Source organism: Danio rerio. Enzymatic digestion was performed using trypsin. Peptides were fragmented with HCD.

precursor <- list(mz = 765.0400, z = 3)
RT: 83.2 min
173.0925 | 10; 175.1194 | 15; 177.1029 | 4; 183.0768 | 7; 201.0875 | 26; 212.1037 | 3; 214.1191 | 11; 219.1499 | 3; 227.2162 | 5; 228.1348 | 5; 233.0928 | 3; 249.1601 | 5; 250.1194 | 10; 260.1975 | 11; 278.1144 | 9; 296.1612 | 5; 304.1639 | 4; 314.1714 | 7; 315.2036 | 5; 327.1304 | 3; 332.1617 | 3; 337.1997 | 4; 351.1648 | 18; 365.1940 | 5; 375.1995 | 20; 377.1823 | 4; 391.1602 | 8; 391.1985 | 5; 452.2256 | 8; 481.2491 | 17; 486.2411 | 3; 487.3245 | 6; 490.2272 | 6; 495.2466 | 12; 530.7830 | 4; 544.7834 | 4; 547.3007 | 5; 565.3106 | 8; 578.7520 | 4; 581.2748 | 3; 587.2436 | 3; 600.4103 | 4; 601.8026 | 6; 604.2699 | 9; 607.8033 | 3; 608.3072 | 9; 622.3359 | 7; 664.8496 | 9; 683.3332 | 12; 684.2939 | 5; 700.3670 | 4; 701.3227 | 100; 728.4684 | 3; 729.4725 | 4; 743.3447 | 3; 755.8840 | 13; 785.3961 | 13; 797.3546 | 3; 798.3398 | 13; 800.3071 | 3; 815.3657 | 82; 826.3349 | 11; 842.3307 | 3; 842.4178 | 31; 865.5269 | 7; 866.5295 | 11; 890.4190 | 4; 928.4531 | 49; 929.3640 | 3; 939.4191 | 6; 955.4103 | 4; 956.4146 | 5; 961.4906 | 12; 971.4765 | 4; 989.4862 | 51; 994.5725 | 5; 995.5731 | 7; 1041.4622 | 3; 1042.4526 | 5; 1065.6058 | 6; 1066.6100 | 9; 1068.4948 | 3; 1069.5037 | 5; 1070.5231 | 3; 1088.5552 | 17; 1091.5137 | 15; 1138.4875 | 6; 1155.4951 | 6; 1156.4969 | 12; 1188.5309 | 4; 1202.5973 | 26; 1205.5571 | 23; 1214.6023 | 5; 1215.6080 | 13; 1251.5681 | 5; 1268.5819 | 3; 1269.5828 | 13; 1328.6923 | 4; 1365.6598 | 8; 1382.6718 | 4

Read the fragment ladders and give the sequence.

The precursor at m/z 765.0400, charge 3+, has a neutral mass of 2292.098 Da.

Reading the y ions from the C-terminus, with water plus a proton (19.018) as the start:
y1 175.1194: +156.1016 = R
y2 304.1639: +129.0445 = E
y3 375.1995: +71.0356 = A
y4 490.2272: +115.0277 = D
y5 604.2699: +114.0427 = N
y6 701.3227: +97.0528 = P
y7 815.3657: +114.0430 = N
y8 928.4531: +113.0874 = L/I
y9 1091.5137: +163.0606 = Y
y10 1205.5571: +114.0434 = N
Mass difference, last y ion to MH+: 1087.55 = an unassigned stretch

b ladder, starting at 1.007 for a proton, read from the N-terminus:
b(n) 228.1348: +227.1275 = a gap (could be A + R, or L/I + N, or Q + V, in either order)
b(n) 365.1940: +137.0592 = H
b(n) 452.2256: +87.0316 = S
b(n) 565.3106: +113.0850 = L/I
b(n) 622.3359: +57.0253 = G
b(n) 785.3961: +163.0602 = Y
b(n) 842.4178: +57.0217 = G
b(n) 989.4862: +147.0684 = F
b(n) 1088.5552: +99.0690 = V
b(n) 1202.5973: +114.0421 = N
b(n) 1365.6598: +163.0625 = Y

Reading, N- to C-terminus: [gap 227.1275]HSLGYGFVNYLNPNDAER (unresolved stretches are given as masses). Leu and Ile weigh the same, so both are written L.

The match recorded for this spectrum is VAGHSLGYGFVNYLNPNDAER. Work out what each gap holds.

227.1275: VAG, 227.127 by calculation
Its calculated mass is 2292.092 Da, and the precursor gives 2292.098.

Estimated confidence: 0.99
Labelled peaks: 701.3227 y6, 815.3657 y7, 989.4862 b10, 928.4531 y8, 842.4178 b9, 1202.5973 b12, 201.0875 internal AE, 1205.5571 y10, 375.1995 y3, 351.1648 y6²⁺, 1088.5552 b11, 1091.5137 y9, 175.1194 y1, 785.3961 b8, 798.3398 y7-NH3, 683.3332 b13²⁺, 961.4906 a10, 495.2466 b10²⁺, 214.1191 internal VN, 250.1194 internal NY-CO, 173.0925 internal AE-CO, 604.2699 y5, 278.1144 internal NY, 565.3106 b6, 1365.6598 b13, 452.2256 b5, 183.0768 internal AE-H2O, 622.3359 b7, 601.8026 b12²⁺, 490.2272 y4, 684.2939 y6-NH3, 391.1985 internal NYL, 547.3007 b6-H2O, 365.1940 b4, 228.1348 b3, 1188.5309 y10-NH3, 304.1639 y2, 337.1997 a4, 377.1823 internal VNY, 544.7834 b11²⁺, 971.4765 b10-H2O, 327.1304 internal PND, 587.2436 y5-NH3, 797.3546 y7-H2O, 212.1037 internal NP, 486.2411 b10-H2O²⁺